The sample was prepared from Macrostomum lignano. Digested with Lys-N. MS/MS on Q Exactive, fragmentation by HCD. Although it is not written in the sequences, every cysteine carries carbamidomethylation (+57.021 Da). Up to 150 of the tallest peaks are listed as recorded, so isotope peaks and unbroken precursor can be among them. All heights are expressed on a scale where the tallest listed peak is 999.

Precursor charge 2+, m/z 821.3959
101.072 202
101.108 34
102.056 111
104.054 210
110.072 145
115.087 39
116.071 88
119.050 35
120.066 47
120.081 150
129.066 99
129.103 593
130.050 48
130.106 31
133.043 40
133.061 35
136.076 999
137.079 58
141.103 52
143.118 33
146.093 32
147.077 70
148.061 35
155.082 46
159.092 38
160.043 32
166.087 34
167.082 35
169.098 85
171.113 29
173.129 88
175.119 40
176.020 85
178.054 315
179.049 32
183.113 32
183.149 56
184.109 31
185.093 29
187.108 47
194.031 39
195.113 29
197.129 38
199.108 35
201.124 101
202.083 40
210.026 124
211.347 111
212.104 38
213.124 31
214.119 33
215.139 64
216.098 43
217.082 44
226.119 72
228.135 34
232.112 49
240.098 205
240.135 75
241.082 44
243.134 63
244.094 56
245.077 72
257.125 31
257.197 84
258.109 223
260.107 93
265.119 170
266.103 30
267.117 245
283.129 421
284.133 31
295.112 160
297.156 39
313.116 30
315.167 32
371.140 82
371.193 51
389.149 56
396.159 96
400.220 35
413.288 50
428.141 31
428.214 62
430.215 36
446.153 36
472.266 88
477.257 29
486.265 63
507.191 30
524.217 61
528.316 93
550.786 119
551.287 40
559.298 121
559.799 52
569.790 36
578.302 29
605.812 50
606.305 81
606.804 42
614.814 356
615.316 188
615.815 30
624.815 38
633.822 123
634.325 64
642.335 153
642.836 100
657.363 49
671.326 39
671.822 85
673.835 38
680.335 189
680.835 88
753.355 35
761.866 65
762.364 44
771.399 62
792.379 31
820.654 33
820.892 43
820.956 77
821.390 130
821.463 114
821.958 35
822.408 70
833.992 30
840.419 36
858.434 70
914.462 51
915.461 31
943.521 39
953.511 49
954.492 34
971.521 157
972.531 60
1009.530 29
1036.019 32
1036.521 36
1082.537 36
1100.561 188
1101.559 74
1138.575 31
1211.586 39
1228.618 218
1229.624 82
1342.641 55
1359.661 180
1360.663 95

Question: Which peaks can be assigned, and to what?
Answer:
  136.076 Y immonium
  283.129 y2
  614.814 b11++
  267.117 MY-CO internal
  258.109 EQ internal
  1228.618 b11
  104.054 M immonium
  240.098 EQ-H2O internal
  101.072 Q immonium
  680.335 b12++
  615.316 b11++ 13C
  1100.561 b10
  1359.661 b12
  265.119 y2-H2O
  295.112 MY internal
  971.521 b9
  821.390 precursor++
  550.786 b10++
  102.056 y1-H2O
  201.124 SI internal
  396.159 y3-H2O
  1360.663 b12 13C
  528.316 b5
  260.107 QM internal
  680.835 b12++ 13C
  173.129 SI-CO internal
  671.822 b12-NH3++
  257.197 b2
  1229.624 b11 13C
  371.140 EQM-H2O internal
  606.305 b11-NH3++
  1101.559 b10 13C
  245.077 DE internal
  858.434 b8
  761.866 b13++
  215.139 IE-CO internal
  486.265 b9++
  243.134 IE internal
  771.399 b7
  524.217 y4-H2O
  972.531 b9 13C
  137.079 Y immonium 13C
  244.094 EN internal
  389.149 EQM internal
  1342.641 b12-NH3
  371.193 IEQ internal
  605.812 b11-H2O++
  413.288 b4
  232.112 QM-CO internal
  657.363 b6
  953.511 b9-H2O
  120.066 y1
  762.364 b13++ 13C
  217.082 DE-CO internal
  216.098 EN-CO internal
  606.804 b11-NH3++ 13C
  202.083 NS internal
  551.287 b10++ 13C
  297.156 NSI-H2O internal
  1211.586 b11-NH3
  671.326 b12-H2O++
  943.521 a9
  446.153 DENS internal
  840.419 b8-H2O
  400.220 KGVD internal
  753.355 b13-NH3++
  101.108 a1
  954.492 b9-NH3
  315.167 NSI internal
  183.113 SI-H2O internal
  284.133 y2 13C
  615.815 b11++ 13C2
  477.257 b9-H2O++

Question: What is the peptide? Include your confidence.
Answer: KKGVDENSIEQMYT
Posterior probability: 99%

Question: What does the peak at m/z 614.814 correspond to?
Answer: You are looking at b11++ at m/z 614.814, which corresponds to the first 11 residues (KKGVDENSIEQ), charge 2+.

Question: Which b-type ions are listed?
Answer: b2, b4, b5, b6, b7, b8, b9, b10, b11, b12 and b13.

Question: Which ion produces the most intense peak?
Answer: m/z 136.076 is identified as Y immonium, representing the immonium ion of tyrosine.